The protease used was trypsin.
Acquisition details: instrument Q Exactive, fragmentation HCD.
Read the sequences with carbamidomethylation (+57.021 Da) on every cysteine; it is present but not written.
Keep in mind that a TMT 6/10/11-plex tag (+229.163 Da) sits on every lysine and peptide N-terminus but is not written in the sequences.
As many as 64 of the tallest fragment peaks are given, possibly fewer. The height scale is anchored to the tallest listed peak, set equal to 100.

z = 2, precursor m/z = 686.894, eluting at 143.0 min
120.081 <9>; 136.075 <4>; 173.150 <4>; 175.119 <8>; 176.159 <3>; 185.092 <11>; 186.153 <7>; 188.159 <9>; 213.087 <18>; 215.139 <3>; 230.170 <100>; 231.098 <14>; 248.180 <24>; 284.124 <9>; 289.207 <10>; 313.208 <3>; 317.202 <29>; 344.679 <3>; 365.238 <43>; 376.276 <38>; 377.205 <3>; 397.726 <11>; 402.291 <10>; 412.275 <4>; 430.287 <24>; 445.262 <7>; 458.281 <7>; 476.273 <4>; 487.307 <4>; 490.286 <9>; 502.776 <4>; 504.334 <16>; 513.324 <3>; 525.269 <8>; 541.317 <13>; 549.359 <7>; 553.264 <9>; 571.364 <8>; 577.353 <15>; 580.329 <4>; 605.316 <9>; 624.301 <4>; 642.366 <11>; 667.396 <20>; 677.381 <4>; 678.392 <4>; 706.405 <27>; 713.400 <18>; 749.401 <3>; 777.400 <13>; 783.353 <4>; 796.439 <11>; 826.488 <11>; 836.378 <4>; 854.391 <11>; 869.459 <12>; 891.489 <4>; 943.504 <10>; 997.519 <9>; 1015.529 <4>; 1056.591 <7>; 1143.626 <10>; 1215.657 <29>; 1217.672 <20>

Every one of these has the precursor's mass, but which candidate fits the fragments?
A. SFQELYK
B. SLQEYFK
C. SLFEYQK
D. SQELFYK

The peptide is SLFEYQK (C).

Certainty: very strong
Fragment matches: y1 (376.276), y2 (504.334), y3 (667.396), y4 (796.439), y5 (943.504), y6 (1056.591), b1 (317.202), b2 (430.287), b3 (577.353), b5 (869.459), b6 (997.519), y2-NH3 (487.307), b2-H2O (412.275), a1 (289.207), a2 (402.291), a3 (549.359), int. LFEY (553.264), imm(F) (120.081), imm(Y) (136.075), whole tag (230.170)